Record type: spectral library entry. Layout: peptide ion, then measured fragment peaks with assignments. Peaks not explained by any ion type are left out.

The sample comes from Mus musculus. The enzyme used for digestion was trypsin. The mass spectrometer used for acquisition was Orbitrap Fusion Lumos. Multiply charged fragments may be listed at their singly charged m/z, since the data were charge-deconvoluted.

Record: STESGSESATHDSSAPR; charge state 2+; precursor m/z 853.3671
171.075 20 b2-H2O
175.118 9 y1
189.086 12 b2
255.143 7 y2-NH3
272.170 17 y2
300.116 17 b3-H2O
343.207 10 y3
430.240 8 y4
517.269 41 y5
622.770 7 y12 2+
632.293 28 y6
642.283 6 y13-H2O 2+
651.285 15 y13 2+
685.803 10 y14-H2O 2+
686.292 8 y14-NH3 2+
750.311 18 y15-H2O 2+
759.318 27 y15 2+
769.350 46 y7
844.352 33 p-H2O 2+
870.397 40 y8
941.435 34 y9
1028.462 72 y10
1074.421 6 b11
1157.492 22 y11
1189.448 11 b12
1244.529 25 y12
1301.561 48 y13
1388.589 100 y14
1517.634 11 y15
ID confidence: 99%

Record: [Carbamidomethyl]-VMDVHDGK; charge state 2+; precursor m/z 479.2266
104.053 1 M immonium
110.071 11 H immonium
129.102 100 a1
130.086 2 y1-NH3
147.113 3 y1
186.124 2 y2-H2O
187.108 1 y2-NH3
204.134 11 y2
225.098 1 internal HD-CO
237.135 4 internal VH
247.075 2 internal MD
253.093 19 internal HD
260.143 8 a2
288.138 2 b2
301.152 1 y3-H2O
310.115 3 internal HDG
319.162 16 y3
346.144 1 internal MDV
352.162 18 internal DVH
403.165 8 b3
438.209 8 y4-H2O
456.221 30 y4
467.189 11 internal DVHD
483.203 8 internal MDVH
537.278 3 y5-H2O
555.289 22 y5
652.306 4 y6-H2O
653.294 2 y6-NH3
670.316 42 y6
754.317 2 b6
783.346 6 y7-H2O
801.356 41 y7
811.341 1 b7
ID confidence: 85%

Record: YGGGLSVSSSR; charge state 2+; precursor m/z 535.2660
136.076 74 Y immonium
158.093 4 y1-NH3
175.119 14 y1
187.108 3 internal SV
193.097 11 a2
201.123 3 internal LS
221.092 20 b2
245.125 5 y2-NH3
262.152 6 y2
278.114 7 b3
285.157 6 internal GGGL
307.141 6 a4
332.158 8 y3-NH3
335.136 12 b4
349.184 7 y3
419.189 5 y4-NH3
436.216 35 y4
517.272 9 y5-H2O
526.266 4 p-H2O 2+
526.756 3 p-NH3 2+
604.306 5 y6-H2O
622.316 100 y6
735.400 20 y7
792.421 21 y8
831.427 4 y9-H2O
849.441 51 y9
888.455 4 y10-H2O
906.462 92 y10
ID confidence: 99%

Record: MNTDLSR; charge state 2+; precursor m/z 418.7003
104.053 45 M immonium
158.093 29 y1-NH3
175.119 100 y1
229.064 9 b2-NH3
245.126 13 y2-NH3
246.091 10 b2
262.152 22 y2
375.236 70 y3
490.262 28 y4
591.308 60 y5
687.345 14 y6-H2O
688.330 43 y6-NH3
705.352 58 y6
ID confidence: 99%

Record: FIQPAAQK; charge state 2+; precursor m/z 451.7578
101.071 15 Q immonium
101.107 7 K immonium
120.081 60 F immonium
129.102 100 y1-H2O
130.086 24 y1-NH3
147.113 74 y1
209.129 9 y4 2+
233.165 93 a2
257.162 19 y2-H2O
258.145 19 y2-NH3
261.160 14 b2
275.172 14 y2
346.210 23 y3
417.248 18 y4
514.300 71 y5
625.332 54 y6-NH3
642.354 10 y6
ID confidence: 99%